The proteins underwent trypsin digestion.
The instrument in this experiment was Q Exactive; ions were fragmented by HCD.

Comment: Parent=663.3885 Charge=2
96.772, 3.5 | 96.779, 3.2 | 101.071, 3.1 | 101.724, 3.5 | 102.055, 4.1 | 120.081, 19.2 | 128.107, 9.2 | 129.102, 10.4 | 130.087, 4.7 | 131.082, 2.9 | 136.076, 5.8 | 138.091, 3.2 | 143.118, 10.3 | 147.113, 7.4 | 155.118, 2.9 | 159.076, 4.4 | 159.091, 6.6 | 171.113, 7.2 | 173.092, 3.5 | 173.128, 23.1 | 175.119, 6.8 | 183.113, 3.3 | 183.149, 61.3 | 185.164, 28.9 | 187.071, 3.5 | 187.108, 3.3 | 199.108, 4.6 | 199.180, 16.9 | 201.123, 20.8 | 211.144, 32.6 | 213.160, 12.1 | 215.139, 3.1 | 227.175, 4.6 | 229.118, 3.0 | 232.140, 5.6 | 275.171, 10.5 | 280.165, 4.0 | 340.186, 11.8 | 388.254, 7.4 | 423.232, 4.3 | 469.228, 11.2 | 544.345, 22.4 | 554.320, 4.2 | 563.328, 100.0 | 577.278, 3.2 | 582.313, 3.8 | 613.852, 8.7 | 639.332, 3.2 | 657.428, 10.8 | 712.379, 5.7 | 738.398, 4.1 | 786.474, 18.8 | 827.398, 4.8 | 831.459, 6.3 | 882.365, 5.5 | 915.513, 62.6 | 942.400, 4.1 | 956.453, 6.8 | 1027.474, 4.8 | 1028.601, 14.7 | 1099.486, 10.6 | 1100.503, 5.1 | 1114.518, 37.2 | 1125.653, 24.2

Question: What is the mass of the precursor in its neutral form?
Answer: 1324.762 Da, i.e. (m/z − 1.00728) × 2.

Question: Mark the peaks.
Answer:
102.055 Imm-E
129.102 y1-H2O
130.087 y1-NH3
143.118 internal IG-CO
147.113 y1
171.113 internal IG
173.128 a2
183.113 b2-H2O
183.149 internal PI-CO
185.164 internal VI-CO
199.108 internal TP
201.123 b2
211.144 internal PI
213.160 internal VI
275.171 y3
280.165 b3-H2O
340.186 internal PIE
388.254 y4
469.228 internal PIEE
544.345 y6
554.320 y11-H2O++
563.328 y11++
582.313 internal PIEEI
613.852 y12++
639.332 internal PIEEIG
657.428 y7
786.474 y8
915.513 y9
1028.601 y10
1125.653 y11

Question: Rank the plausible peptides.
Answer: VTPIEEIGVIGAK (99%)

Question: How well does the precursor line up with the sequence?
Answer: Referenced to the computed m/z of 663.3874, the error is +1.7 ppm.